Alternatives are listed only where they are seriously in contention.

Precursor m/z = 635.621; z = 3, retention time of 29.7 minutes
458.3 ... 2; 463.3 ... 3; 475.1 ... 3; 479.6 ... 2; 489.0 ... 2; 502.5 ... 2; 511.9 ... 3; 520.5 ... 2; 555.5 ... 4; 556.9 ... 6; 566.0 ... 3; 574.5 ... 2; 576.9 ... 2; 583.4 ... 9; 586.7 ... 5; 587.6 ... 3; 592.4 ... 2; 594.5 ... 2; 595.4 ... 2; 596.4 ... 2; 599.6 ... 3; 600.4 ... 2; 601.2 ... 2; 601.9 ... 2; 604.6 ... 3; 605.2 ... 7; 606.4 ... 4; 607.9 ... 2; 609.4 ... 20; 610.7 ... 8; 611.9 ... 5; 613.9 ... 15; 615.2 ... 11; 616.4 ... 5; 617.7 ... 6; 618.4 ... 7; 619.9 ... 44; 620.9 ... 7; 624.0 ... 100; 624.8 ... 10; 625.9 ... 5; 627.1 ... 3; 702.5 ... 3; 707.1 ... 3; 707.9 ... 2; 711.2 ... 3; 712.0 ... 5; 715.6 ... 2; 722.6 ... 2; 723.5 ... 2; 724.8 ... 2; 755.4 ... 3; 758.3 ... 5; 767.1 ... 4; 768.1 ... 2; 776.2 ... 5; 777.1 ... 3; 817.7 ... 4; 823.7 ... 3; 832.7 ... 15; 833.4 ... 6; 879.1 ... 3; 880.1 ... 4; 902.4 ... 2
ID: unidentified
Precursor neutral mass: 1903.841 Da

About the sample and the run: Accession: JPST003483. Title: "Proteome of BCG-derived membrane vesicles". Species sampled: Mycobacterium tuberculosis variant bovis BCG. Recorded for this sample: strain: BCG; material: membrane vesicles; extract: SDS-PAGE in-gel tryptic digest. Proteolytic enzyme: trypsin. The mass spectrometer used for acquisition was LTQ Orbitrap Velos Pro. Fragments were measured at unit resolution, so match them within 0.5 m/z.